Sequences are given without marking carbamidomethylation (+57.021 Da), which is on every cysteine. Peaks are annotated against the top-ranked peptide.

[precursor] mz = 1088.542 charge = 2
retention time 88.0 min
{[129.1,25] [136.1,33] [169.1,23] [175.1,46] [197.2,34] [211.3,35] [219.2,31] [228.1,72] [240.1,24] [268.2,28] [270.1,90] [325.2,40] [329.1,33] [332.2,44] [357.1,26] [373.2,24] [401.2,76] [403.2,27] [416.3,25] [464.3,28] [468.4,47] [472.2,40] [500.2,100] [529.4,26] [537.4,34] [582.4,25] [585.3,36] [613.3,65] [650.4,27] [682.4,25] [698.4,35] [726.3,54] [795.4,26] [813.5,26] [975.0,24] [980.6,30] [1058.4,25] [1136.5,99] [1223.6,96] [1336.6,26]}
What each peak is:
129.1: y1-H2O
228.1: b2
325.2: b3
537.4: y4
650.4: y5
975.0: y18 2+
1136.5: y10
1223.6: y11
1336.6: y12
Best hit: VQPGDMVLLSPACASLDQFK [high]
Modified residues: only the fixed ones
Molecular formula: C95H154N24O30S2
Calculated mass: 2175.0704 Da
Bonds covered: 7 of 19
Precursor neutral mass: 2175.069 Da

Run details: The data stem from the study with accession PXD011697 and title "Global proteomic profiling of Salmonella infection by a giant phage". Species of origin: Salmonella phage SPN3US. Sample conditions: material: cells; medium: M9CA medium with glucose. The digest was prepared with trypsin. The data come from Orbitrap Fusion Lumos. Fragment masses are of low resolution, good to about 0.5 m/z.